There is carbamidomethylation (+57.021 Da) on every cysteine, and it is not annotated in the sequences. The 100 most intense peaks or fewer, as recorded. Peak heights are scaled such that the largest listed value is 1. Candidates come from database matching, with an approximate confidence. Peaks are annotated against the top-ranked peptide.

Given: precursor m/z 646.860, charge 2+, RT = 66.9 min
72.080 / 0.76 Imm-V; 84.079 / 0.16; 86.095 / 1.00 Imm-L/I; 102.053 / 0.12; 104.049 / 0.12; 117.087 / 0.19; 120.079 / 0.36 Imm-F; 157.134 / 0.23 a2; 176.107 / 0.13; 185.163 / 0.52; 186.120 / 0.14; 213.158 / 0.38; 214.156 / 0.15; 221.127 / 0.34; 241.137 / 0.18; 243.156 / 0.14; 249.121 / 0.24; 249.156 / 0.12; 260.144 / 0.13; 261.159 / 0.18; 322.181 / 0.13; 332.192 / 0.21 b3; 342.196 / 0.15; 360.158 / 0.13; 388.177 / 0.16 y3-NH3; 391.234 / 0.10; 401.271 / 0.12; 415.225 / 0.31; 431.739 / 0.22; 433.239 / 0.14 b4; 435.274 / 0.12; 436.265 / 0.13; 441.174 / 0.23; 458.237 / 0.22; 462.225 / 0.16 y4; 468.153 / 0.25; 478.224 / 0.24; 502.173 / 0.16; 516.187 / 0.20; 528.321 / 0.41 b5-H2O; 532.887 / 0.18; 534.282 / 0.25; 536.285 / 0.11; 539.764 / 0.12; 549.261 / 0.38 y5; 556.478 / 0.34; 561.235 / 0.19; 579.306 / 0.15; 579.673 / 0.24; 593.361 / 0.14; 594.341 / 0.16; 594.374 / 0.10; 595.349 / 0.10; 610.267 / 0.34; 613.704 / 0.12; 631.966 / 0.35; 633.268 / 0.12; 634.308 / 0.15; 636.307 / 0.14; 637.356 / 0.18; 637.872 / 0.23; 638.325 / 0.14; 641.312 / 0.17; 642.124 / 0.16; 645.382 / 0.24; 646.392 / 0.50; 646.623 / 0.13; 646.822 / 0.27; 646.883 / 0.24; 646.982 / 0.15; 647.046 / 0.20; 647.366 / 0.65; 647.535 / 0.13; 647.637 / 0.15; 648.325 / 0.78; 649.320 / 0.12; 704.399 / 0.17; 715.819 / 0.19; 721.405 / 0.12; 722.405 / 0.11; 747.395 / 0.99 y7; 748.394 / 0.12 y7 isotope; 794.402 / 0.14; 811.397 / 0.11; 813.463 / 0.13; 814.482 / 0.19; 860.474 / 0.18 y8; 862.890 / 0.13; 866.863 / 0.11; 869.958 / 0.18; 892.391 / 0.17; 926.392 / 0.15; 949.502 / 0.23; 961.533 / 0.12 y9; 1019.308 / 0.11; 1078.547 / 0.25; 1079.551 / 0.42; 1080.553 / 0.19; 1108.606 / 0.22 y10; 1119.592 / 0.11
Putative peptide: ALFTIVVSGT[Formyl]EK
Certainty: moderate
Competing matches: ALFTIVVS[Formyl]GTEK (very low)
The site of the modification is ambiguous.
Measured neutral mass: 1291.705 Da

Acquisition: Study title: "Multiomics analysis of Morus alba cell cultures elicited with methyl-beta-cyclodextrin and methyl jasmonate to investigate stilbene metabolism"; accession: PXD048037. The sample was prepared from Morus alba. The sample: material: suspension culture cells; extract: total protein, phenol extraction, tryptic digest. The proteins were cleaved with trypsin. The instrument was 6550 iFunnel Q-TOF LC/MS, and the fragmentation method was CID.